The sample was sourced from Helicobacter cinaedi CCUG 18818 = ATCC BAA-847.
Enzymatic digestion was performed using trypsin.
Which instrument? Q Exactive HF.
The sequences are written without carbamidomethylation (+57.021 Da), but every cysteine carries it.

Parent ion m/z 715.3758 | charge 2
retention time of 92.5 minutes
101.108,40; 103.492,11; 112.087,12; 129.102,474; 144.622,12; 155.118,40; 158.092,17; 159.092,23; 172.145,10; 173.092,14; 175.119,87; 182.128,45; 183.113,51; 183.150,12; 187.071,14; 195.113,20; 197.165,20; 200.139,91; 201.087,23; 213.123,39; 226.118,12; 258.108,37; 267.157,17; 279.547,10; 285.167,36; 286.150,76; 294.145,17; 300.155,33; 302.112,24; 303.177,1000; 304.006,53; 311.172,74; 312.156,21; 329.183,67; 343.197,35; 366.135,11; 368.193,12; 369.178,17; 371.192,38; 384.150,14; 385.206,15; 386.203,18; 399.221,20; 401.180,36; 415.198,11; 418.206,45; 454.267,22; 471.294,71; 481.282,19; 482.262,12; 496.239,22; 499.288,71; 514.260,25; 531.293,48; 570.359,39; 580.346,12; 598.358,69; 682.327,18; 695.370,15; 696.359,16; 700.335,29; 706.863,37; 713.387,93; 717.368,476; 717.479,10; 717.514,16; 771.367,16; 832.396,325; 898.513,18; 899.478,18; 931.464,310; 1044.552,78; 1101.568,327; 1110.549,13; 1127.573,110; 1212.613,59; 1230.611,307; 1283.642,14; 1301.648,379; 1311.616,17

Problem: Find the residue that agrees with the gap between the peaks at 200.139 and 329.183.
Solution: Gap 129.044: glutamate (E), residue mass 129.043.

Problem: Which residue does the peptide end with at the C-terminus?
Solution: Arginine, i.e. R.

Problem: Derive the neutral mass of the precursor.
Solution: It comes to 1428.737 Da, via (m/z − 1.00728) × 2.

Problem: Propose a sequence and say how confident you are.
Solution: KAEGLVDWLDQR, very strong, 99%

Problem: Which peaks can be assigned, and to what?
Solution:
a1	101.108
immonium R-NH3	112.087
y1-NH3	158.092
immonium W	159.092
a2	172.145
int AE-CO	173.092
y1	175.119
b2-H2O	182.128
b2-NH3	183.113
int EG	187.071
b2	200.139
int AE	201.087
int AEG	258.108
y2-H2O	285.167
y2-NH3	286.150
int EGL	300.155
int DW	302.112
y2	303.177
b3-H2O	311.172
b3-NH3	312.156
b3	329.183
b4-H2O	368.193
b4-NH3	369.178
int AEGL	371.192
int GLVD	385.206
b4	386.203
int EGLV	399.221
y3-NH3	401.180
int DWL	415.198
y3	418.206
a5	471.294
b5-H2O	481.282
b5-NH3	482.262
b5	499.288
y4-NH3	514.260
y4	531.293
a6	570.359
b6-H2O	580.346
b6	598.358
b7-H2O	695.370
b7-NH3	696.359
y5-NH3	700.335
parent-NH3^2+	706.863
b7	713.387
y5	717.368
y6	832.396
y7	931.464
y8	1044.552
y9	1101.568
b10-NH3	1110.549
b10	1127.573
y10	1230.611
y11-H2O	1283.642
y11	1301.648

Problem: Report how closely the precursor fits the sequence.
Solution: Error +0.6 ppm vs. calculated m/z 715.3753.

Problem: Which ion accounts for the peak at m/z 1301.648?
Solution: Ion: y11. m/z: 1301.648. Corresponds to the last 11 residues (AEGLVDWLDQR), charge 1+.

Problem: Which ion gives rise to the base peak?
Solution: At m/z 303.177: y2, corresponding to the last 2 residues (QR), charge 1+.

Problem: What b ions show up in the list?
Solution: b2, b3, b4, b5, b6, b7 and b10.